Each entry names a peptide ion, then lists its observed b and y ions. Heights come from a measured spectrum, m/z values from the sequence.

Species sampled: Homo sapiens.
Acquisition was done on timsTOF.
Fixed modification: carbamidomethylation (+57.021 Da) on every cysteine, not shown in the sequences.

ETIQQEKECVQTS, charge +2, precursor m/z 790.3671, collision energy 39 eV
BEGIN PEAKS
472.240 <1.00> [b4]
594.255 <0.25> [y5]
600.299 <0.33> [b5]
729.341 <0.95> [b6]
851.393 <0.46> [y7]
980.435 <0.50> [y8]
986.479 <0.44> [b8]
1108.494 <0.18> [y9]
1146.510 <0.22> [b9]
1236.552 <0.54> [y10]
1245.578 <0.08> [b10]
END PEAKS

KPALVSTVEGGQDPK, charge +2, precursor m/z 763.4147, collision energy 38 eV
BEGIN PEAKS
226.155 <0.38> [b2]
244.166 <0.33> [y2]
297.192 <0.33> [b3]
359.193 <0.12> [y3]
410.276 <1.00> [b4]
487.251 <0.60> [y4]
509.345 <0.42> [b5]
544.273 <0.38> [y5]
596.377 <0.29> [b6]
601.294 <0.22> [y6]
697.424 <0.18> [b7]
730.337 <0.23> [y7]
796.493 <0.21> [b8]
829.405 <0.28> [y8]
925.535 <0.09> [b9]
930.453 <0.15> [y9]
982.557 <0.38> [b10]
1017.485 <0.33> [y10]
1039.578 <0.45> [b11]
1116.553 <0.35> [y11]
1167.637 <0.19> [b12]
1229.637 <0.32> [y12]
1282.664 <0.52> [b13]
1300.674 <0.24> [y13]
END PEAKS

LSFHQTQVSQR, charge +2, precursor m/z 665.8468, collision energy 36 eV
BEGIN PEAKS
348.192 <0.28> [b3]
390.210 <0.37> [y3]
485.251 <0.17> [b4]
613.309 <0.43> [b5]
617.337 <0.53> [y5]
714.357 <0.20> [b6]
718.384 <0.51> [y6]
842.416 <0.32> [b7]
846.443 <1.00> [y7]
941.484 <0.25> [b8]
983.502 <0.35> [y8]
1130.570 <0.36> [y9]
1156.575 <0.24> [b10]
1217.602 <0.11> [y10]
END PEAKS

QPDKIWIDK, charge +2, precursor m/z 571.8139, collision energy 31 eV
BEGIN PEAKS
262.140 <0.33> [y2]
375.224 <0.32> [y3]
469.241 <0.48> [b4]
561.303 <0.49> [y4]
582.325 <1.00> [b5]
674.387 <0.46> [y5]
768.404 <0.72> [b6]
802.482 <0.17> [y6]
881.488 <0.25> [b7]
917.509 <0.16> [y7]
996.515 <0.77> [b8]
END PEAKS

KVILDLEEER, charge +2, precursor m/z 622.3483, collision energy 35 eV
BEGIN PEAKS
341.255 <1.00> [b3]
562.247 <0.79> [y4]
675.331 <0.97> [y5]
790.358 <1.00> [y6]
903.442 <0.69> [y7]
1016.526 <0.64> [y8]
1115.594 <0.62> [y9]
END PEAKS

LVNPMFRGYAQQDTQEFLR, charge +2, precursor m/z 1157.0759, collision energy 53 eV
BEGIN PEAKS
424.255 <0.25> [b4]
555.296 <0.49> [b5]
692.373 <0.52> [y5]
702.364 <1.00> [b6]
793.420 <0.46> [y6]
908.447 <0.38> [y7]
915.487 <0.32> [b8]
END PEAKS

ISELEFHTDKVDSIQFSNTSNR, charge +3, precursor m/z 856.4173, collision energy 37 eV
BEGIN PEAKS
376.194 <0.12> [y3]
413.196 <0.34> [y7++]
572.293 <0.21> [b5]
591.284 <0.32> [y5]
600.798 <0.37> [b10++]
650.333 <0.52> [b11++]
678.317 <0.20> [y6]
707.846 <0.24> [b12++]
807.904 <0.41> [b14++]
825.385 <0.58> [y7]
856.416 <0.54> [y15++]
856.420 <0.82> [b7]
871.933 <0.09> [b15++]
924.945 <0.36> [y16++]
953.444 <0.50> [y8]
998.480 <1.00> [y17++]
1066.528 <0.33> [y9]
1140.045 <0.43> [b20++]
1153.560 <0.23> [y10]
1184.064 <0.39> [y20++]
1227.580 <0.23> [y21++]
1268.587 <0.08> [y11]
END PEAKS